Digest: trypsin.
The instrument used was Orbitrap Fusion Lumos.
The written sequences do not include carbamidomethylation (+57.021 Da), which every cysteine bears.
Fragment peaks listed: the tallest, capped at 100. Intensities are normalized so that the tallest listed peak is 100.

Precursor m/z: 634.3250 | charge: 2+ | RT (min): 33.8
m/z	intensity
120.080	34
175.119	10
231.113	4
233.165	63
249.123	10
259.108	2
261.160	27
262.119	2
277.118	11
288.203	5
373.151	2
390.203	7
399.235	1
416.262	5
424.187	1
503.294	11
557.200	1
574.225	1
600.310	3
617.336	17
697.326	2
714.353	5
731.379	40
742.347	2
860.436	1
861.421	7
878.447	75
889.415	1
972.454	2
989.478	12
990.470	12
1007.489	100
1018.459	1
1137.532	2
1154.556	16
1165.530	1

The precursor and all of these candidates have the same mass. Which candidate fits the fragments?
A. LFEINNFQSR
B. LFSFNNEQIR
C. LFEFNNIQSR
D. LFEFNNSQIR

Answer: D

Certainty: 0.99
Identified fragments:
175.12	y1
288.20	y2
416.26	y3
503.29	y4
617.34	y5
731.38	y6
878.45	y7
1007.49	y8
1154.56	y9
261.16	b2
390.20	b3
399.24	y3-NH3
600.31	y5-NH3
714.35	y6-NH3
860.44	y7-H2O
861.42	y7-NH3
989.48	y8-H2O
990.47	y8-NH3
1137.53	y9-NH3
233.17	a2
249.12	internal-FE-CO
259.11	internal-FE-H2O
262.12	internal-FN
277.12	internal-FE
424.19	internal-FEF
120.08	imm(F)